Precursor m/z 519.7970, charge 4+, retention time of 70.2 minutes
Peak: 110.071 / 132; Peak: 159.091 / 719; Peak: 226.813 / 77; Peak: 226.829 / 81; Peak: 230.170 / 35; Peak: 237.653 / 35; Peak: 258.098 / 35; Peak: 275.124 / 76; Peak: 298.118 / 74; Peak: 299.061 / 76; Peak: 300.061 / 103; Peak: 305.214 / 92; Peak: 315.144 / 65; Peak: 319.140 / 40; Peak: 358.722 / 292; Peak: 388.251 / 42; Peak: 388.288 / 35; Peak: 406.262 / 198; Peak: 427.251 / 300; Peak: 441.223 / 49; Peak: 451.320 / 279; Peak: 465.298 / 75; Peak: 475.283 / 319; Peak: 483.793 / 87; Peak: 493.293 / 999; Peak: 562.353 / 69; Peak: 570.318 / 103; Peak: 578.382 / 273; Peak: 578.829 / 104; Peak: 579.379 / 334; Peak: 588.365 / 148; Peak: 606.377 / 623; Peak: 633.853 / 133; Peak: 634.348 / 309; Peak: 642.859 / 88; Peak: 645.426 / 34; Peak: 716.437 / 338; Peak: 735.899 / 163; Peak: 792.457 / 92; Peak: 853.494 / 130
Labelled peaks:
110.071 imm(H)
159.091 imm(W)
275.124 int(HH)
305.214 whole tag
315.144 int(WQ)
319.140 int(QW[Trp->Kynurenin])
358.722 y3++
406.262 b1
427.251 y4++
441.223 int(W[Trp->Kynurenin]IH)
451.320 y1
465.298 a2
475.283 b2-H2O
483.793 y5++
493.293 b2
562.353 y2-NH3
570.318 y6-NH3++
578.382 a3
578.829 y6++
579.379 y2
588.365 b3-H2O
606.377 b3
634.348 y7-NH3++
642.859 y7++
716.437 y3
735.899 y8++
792.457 b4
853.494 y4
ID: [TMTpro]-TSIWQW[Trp->Kynurenin]IHHQK[TMTpro]
Probability correct: 90%
Alternative assignments: none
Modifications: a TMTpro tag on the N-terminus, oxidation to kynurenine on W6 and a TMTpro tag on K11
Elemental formula: C84[13C]14H148N22[15N]4O23
Calculated mass: 2075.1562 Da
Bond coverage: 10 of 10
Order not fixed by the main ion series: none

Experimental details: Digestion: trypsin. Tandem mass spectra were obtained on Orbitrap Fusion Lumos.